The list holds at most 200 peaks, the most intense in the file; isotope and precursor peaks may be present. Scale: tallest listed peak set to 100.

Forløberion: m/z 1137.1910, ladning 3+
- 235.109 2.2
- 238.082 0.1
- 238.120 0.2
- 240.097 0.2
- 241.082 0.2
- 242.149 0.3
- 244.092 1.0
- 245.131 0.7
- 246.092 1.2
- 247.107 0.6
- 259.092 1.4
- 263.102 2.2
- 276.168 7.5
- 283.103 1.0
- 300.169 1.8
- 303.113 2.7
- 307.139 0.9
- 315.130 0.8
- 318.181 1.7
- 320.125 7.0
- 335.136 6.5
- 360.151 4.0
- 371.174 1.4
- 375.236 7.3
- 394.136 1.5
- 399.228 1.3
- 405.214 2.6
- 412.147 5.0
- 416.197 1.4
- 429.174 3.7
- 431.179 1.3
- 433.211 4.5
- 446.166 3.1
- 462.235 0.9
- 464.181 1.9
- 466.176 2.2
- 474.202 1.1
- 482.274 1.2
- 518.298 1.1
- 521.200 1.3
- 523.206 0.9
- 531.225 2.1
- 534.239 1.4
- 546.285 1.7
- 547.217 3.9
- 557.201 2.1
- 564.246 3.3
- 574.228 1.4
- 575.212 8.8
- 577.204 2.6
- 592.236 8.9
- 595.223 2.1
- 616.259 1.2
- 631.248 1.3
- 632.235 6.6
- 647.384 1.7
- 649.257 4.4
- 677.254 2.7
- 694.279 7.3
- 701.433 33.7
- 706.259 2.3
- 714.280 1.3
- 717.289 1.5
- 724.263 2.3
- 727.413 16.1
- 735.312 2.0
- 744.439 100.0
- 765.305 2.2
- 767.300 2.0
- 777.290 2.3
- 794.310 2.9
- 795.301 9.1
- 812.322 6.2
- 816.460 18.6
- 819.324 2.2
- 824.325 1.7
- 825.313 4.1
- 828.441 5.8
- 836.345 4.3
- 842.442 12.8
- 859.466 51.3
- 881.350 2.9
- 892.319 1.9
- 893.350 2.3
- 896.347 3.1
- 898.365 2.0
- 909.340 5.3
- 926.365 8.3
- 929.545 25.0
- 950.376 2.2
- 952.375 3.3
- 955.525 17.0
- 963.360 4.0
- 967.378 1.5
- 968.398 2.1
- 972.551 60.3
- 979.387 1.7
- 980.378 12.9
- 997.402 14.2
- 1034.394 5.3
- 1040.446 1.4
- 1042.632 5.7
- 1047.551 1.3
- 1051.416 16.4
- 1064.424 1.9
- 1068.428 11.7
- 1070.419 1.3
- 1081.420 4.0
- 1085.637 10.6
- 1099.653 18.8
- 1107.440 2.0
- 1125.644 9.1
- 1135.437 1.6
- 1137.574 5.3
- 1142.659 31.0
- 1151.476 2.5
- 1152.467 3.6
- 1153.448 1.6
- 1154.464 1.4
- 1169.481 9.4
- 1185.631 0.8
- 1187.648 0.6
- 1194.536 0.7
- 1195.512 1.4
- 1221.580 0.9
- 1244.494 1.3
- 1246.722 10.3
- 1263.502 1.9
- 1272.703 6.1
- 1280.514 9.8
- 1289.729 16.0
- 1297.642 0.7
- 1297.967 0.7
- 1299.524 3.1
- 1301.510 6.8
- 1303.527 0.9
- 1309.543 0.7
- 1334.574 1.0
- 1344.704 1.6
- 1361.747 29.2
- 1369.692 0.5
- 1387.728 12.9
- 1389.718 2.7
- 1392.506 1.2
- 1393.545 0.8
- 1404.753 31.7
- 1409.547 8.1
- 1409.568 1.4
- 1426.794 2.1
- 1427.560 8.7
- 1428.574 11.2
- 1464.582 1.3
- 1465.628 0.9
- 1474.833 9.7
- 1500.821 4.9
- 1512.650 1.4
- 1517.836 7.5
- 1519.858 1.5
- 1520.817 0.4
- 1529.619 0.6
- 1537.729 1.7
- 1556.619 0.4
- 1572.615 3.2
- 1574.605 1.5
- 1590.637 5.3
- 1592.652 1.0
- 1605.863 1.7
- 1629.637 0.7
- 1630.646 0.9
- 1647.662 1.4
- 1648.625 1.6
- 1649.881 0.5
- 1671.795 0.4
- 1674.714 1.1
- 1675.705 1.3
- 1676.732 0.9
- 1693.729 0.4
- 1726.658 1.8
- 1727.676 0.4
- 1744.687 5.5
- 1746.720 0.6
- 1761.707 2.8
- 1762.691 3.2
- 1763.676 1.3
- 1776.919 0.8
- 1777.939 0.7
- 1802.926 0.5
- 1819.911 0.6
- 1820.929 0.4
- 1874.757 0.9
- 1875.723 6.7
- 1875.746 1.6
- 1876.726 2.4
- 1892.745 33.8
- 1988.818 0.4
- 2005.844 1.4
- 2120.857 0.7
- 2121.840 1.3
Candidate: AGEGNYGYNAATEEYGNMIDFGILDPTK[Carbamyl]VTR
Probability correct: 90%
Other possibilities: none close
Mods: carbamylation on K28
Molecular formula: C148H221N39O52S
Theoretical neutral mass: 3408.5568 Da
Error: -1.7 ppm
Share of listed intensity explained: 62%
Bonds covered: 22 of 30
Ions assigned:
| m/z | ion |
|---|---|
| 276.168 | y2 |
| 375.236 | y3 |
| 647.384 | y5 |
| 744.439 | y6 |
| 859.466 | y7 |
| 972.551 | y8 |
| 1085.637 | y9 |
| 1142.659 | y10 |
| 1289.729 | y11 |
| 1404.753 | y12 |
| 1517.836 | y13 |
| 315.130 | b4 |
| 429.174 | b5 |
| 592.236 | b6 |
| 649.257 | b7 |
| 812.322 | b8 |
| 926.365 | b9 |
| 997.402 | b10 |
| 1169.481 | b12 |
| 1590.637 | b15 |
| 1647.662 | b16 |
| 1761.707 | b17 |
| 1892.745 | b18 |
| 2005.844 | b19 |
| 2120.857 | b20 |
| 727.413 | y6-NH3 |
| 842.442 | y7-NH3 |
| 955.525 | y8-NH3 |
| 1272.703 | y11-NH3 |
| 1387.728 | y12-NH3 |
| 1500.821 | y13-NH3 |
| 1802.926 | y16-NH3 |
| 240.097 | b3-H2O |
| 412.147 | b5-NH3 |
| 574.228 | b6-H2O |
| 575.212 | b6-NH3 |
| 631.248 | b7-H2O |
| 632.235 | b7-NH3 |
| 794.310 | b8-H2O |
| 795.301 | b8-NH3 |
| 909.340 | b9-NH3 |
| 979.387 | b10-H2O |
| 980.378 | b10-NH3 |
| 1051.416 | b11-NH3 |
| 1151.476 | b12-H2O |
| 1152.467 | b12-NH3 |
| 1280.514 | b13-H2O |
| 1409.568 | b14-H2O |
| 1572.615 | b15-H2O |
| 1629.637 | b16-H2O |
| 1630.646 | b16-NH3 |
| 1744.687 | b17-NH3 |
| 1875.723 | b18-NH3 |
| 1988.818 | b19-NH3 |
| 564.246 | a6 |
| 898.365 | a9 |
| 235.109 | int. DF-CO |
| 241.082 | int. EE-H2O |
| 244.092 | int. GEG |
| 245.131 | int. MI |
| 246.092 | int. NM |
| 259.092 | int. EE |
| 263.102 | int. DF |
| 303.113 | int. GNM |
| 318.181 | int. FGI |
| 320.125 | int. DFG |
| 335.136 | int. GNY |
| 416.197 | int. GNMI |
| 431.179 | int. ATEE |
| 433.211 | int. IDFG |
| 464.181 | int. EGNY |
| 466.176 | int. YGNM |
| 474.202 | int. NMID |
| 523.206 | int. TEEY |
| 1876.726 | b18-NH3 M+1 |

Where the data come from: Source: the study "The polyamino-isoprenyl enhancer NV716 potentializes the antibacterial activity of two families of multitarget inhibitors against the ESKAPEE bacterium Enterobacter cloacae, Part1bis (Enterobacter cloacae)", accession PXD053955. Sampled organism(s): Enterobacter cloacae. Recorded for this sample: strain: ATCC 23355; material: cell lysate; extract: streptavidin enrichment of click-labelled proteins. Enzyme: trypsin. What were the spectra measured on? Q Exactive Plus. Where isotope peaks gave a fragment's charge, it was converted to its singly charged m/z.